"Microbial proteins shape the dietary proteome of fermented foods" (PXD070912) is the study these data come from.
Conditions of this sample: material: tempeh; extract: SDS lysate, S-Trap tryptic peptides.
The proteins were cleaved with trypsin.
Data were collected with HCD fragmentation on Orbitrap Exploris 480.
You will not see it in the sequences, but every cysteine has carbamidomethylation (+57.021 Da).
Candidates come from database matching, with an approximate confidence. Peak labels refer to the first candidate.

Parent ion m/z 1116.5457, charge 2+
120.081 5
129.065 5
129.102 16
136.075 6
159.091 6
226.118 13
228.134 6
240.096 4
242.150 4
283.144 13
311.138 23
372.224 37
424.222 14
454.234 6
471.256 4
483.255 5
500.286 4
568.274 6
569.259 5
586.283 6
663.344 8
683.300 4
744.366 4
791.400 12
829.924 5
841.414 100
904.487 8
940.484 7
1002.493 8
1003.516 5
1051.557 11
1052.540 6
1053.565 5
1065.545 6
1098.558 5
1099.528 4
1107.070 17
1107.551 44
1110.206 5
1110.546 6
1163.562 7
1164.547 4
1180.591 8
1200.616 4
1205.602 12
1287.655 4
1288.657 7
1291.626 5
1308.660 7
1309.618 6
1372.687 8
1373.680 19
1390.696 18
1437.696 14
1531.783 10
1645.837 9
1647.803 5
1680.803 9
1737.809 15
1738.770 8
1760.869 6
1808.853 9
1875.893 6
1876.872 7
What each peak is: 372.22 y3 +PQK | 500.29 y4 +Q | 663.34 y5 +Y | 791.40 y6 +Q | 904.49 y7 +L | 1051.56 y8 +F | 1180.59 y9 +E | 1308.66 y10 +Q | 1437.70 y11 +E | 1680.80 y13 +N(deam)Q | 1737.81 y14 +G | 1808.85 y15 +A | 311.14 b2 +FY | 424.22 b3 +L | 129.10 y1-H2O | 483.26 y4-NH3 | 1163.56 y9-NH3 | 1291.63 y10-NH3 | 283.14 a2 | 242.15 internal-LAG | 120.08 F immonium | 136.08 Y immonium
Rank 1: FYLAGN(deam)QEQEFLQYQPQK
Estimated probability: 0.65
Other contenders: FYLAGNQ(deam)EQEFLQYQPQK (confidence 0.20)